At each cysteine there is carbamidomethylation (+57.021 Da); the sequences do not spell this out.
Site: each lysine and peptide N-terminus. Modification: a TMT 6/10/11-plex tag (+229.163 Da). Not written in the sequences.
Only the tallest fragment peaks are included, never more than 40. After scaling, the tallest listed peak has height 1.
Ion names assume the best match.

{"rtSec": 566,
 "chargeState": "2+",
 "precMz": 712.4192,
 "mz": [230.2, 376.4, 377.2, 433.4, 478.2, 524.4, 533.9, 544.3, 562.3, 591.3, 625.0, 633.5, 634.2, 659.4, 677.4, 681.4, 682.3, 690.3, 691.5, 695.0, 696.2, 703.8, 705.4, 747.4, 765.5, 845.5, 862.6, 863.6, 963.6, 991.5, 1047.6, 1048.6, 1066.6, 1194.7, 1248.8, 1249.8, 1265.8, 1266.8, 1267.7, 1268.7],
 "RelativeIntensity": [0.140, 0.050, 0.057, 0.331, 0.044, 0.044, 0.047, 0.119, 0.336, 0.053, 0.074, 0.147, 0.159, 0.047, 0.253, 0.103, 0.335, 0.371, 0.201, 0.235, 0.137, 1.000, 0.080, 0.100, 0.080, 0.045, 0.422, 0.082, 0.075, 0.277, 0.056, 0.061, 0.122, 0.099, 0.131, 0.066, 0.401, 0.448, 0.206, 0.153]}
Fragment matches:
376.4 → y1
377.2 → b1
433.4 → y2
478.2 → b2
524.4 → y7++
544.3 → y3-H2O
562.3 → y3
591.3 → b3
659.4 → y4-H2O
677.4 → y4
703.8 → parent-H2O++
747.4 → b4
845.5 → b5-NH3
862.6 → b5
863.6 → b5 isotope
963.6 → a6
991.5 → b6
1047.6 → y7
1048.6 → b7
Proposed peptides:
  FTLRDEGK (confidence 99%)
Mods: only the fixed ones
Molecular formula: C58[13C]8H108N14[15N]2O18
Intensity explained: 48%
Backbone bonds with an ion: 7 of 7
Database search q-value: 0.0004
Observed mass: 1422.824 Da
Order not shown by the fragments: none

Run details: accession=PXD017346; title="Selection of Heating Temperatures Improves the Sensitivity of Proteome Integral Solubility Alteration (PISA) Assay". The sample was obtained from Homo sapiens. Recorded for this sample: material: cell line lysate. Proteins were subjected to digestion with trypsin. The mass spectrometer used was Orbitrap Fusion, with CID as the fragmentation method. Expect fragment mass errors of up to 0.5 m/z.